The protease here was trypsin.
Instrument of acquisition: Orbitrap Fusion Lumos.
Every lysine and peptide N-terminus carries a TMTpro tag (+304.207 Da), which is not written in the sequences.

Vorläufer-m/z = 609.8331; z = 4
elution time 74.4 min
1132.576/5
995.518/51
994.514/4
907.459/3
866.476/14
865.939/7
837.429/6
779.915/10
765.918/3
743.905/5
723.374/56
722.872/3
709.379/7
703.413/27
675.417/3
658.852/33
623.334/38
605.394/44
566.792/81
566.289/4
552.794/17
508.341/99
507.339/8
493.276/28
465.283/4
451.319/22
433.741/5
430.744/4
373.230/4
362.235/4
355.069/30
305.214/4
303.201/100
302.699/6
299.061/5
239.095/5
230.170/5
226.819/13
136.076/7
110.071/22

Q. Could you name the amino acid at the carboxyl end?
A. Lysine [K].

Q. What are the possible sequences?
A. GMPLYEHIAELN(deam)GTPGK
Match probability: 0.98

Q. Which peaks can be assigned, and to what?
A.
y3(2+)	303.201
y2	508.341
b7(2+)	566.792
b10(2+)	723.374
b6	995.518
y3	605.394
b8(2+)	623.334
b9(2+)	658.852
b2	493.276
b4	703.413
H immonium	110.071
y1	451.319
b5	866.476
b11(2+)	779.915
Y immonium	136.076
b13(2+)	865.939
b12(2+)	837.429
b7	1132.576
b1	362.235
intact tag	305.214
a2	465.283
y6-18(2+)	430.744
y5-18(2+)	373.230
a4	675.417
b14-18(2+)	907.459

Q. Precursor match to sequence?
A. Theoretical m/z = 609.8327, thus error = +0.7 ppm.

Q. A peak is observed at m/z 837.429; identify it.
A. The peak at m/z 837.429 comes from b12(2+), that is, the first 12 residues (GMPLYEHIAELN), charge 2+.

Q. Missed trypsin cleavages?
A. None.

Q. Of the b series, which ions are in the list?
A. b1, b2, b4, b5, b6, b7, b8, b9, b10, b11, b12 and b13.